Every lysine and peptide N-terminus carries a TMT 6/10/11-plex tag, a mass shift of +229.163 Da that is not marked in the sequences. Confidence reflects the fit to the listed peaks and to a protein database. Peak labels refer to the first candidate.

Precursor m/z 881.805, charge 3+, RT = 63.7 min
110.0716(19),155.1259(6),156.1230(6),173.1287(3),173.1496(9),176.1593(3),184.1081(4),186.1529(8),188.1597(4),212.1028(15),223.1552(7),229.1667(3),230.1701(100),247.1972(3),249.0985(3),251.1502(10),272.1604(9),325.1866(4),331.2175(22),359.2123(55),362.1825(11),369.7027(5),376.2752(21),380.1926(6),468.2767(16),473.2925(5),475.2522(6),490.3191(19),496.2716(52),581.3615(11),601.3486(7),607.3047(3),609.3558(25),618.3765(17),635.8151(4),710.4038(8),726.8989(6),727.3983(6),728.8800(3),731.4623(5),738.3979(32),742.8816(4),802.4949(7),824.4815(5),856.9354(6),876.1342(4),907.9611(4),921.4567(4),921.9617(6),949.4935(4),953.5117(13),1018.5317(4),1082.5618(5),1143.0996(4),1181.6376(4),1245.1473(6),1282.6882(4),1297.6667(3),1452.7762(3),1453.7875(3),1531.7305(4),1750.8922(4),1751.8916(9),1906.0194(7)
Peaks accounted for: nothing assigned
Best match: unknown

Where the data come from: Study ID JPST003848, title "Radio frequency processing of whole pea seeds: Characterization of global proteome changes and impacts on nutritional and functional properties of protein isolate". In terms of species, the sample is from Lathyrus oleraceus subsp. oleraceus. The proteins underwent trypsin digestion. Fragmentation was carried out by HCD, with Q Exactive as the instrument.